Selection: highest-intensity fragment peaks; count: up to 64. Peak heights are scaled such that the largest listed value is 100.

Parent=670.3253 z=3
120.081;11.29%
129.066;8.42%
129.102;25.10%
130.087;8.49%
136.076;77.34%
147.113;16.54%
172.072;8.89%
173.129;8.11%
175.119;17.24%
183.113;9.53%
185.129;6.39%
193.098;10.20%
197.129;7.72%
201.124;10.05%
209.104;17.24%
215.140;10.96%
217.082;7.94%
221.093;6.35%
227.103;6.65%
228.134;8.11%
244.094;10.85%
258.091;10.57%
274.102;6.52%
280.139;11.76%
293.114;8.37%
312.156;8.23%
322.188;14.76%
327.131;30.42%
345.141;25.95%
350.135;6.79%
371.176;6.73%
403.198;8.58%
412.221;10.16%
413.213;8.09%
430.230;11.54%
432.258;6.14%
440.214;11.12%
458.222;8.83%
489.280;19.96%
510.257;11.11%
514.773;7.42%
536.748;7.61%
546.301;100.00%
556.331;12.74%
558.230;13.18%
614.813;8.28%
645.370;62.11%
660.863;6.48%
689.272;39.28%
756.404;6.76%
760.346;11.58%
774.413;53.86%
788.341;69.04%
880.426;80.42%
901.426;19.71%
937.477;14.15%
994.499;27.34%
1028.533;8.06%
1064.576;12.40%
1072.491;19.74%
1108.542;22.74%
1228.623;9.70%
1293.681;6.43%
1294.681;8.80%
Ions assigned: y1 (175.119), y4 (432.258), y5 (489.280), y6 (546.301), y7 (645.370), y8 (774.413), y9 (937.477), y10 (994.499), y11 (1108.542), b2 (209.104), b3 (280.139), b5 (558.230), b6 (689.272), b6 2+ (345.141), b7 (788.341), b8 (901.426), b10 (1072.491), b10 2+ (536.748), y8-H2O (756.404), a7 (760.346), int(NG) (172.072), int(SI-CO) (173.129), int(SI-H2O) (183.113), int(GY-CO) (193.098), int(SI) (201.124), int(GY) (221.093), int(IN) (228.134), int(YE) (293.114), int(AYD) (350.135), Y immonium (136.076)
Ranking:
  AHAYDMVINGYEVGGGSIR, probability 99%
Formula: C87H133N25O28S
Share of listed intensity explained: 63%
From protein: Aspartate--tRNA ligase (aspS, H9UEJ4)
Position in protein: 460-478
Organism: Fervidobacterium pennivorans
Precursor neutral mass: 2007.954 Da

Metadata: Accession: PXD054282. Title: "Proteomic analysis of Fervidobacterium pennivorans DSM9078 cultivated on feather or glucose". Species sampled: Fervidobacterium pennivorans DSM 9078. The sample: strain: DSM 9078; genome: CP003260. Proteins were digested with trypsin. Analysis was carried out on Orbitrap Exploris 480.